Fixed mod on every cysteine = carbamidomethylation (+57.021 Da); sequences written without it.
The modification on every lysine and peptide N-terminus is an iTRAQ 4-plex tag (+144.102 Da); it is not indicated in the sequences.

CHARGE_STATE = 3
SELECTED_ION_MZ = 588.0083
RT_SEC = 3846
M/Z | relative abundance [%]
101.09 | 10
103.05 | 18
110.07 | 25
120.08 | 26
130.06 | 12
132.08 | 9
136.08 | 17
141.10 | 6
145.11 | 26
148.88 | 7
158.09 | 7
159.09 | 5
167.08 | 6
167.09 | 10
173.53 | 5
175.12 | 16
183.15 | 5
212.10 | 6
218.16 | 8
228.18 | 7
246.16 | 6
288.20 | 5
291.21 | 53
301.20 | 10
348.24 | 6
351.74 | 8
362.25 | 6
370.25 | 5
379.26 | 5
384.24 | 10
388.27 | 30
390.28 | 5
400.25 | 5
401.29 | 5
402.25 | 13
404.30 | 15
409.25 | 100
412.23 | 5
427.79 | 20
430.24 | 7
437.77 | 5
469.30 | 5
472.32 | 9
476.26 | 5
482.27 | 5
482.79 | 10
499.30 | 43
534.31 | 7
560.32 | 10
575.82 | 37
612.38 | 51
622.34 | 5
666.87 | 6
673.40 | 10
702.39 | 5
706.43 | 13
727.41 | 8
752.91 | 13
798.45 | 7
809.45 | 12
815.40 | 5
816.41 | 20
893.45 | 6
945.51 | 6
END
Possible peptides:
* LTAKDFADIPNLR 0.99
PTMs: only the fixed ones
Error: +0.1 ppm
Bonds covered: 12 of 12
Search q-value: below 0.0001
Source protein: Mimecan (OGN, P20774)
Protein positions: 134-146
Measured neutral mass: 1761.003 Da
Stretches of unproven order: none
Peaks accounted for:
y1: 175.12
y2: 288.20
y3: 402.25
y4: 499.30
y5: 612.38
y6: 727.41
y7: 798.45
y8: 945.51
y10^2: 666.87
y11^2: 702.39
y12^2: 752.91
b4^2: 351.74
b5^2: 409.25
b6^2: 482.79
b8^2: 575.82
y1-17: 158.09
y3-18: 384.24
y4-17: 482.27
b5-18^2: 400.25
int PN: 212.10
int TAKD: 560.32
immonium F: 120.08
whole tag: 145.11

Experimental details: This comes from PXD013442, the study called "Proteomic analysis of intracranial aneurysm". The sample material stems from Homo sapiens. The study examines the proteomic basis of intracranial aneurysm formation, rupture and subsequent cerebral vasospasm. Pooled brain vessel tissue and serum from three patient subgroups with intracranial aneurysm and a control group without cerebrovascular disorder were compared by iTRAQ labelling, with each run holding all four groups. Recorded for this sample: material: brain vessel tissue; groups in itraq mix: control and three intracranial aneurysm subgroups (pooled). Protease: trypsin. Measured on LTQ Orbitrap (HCD).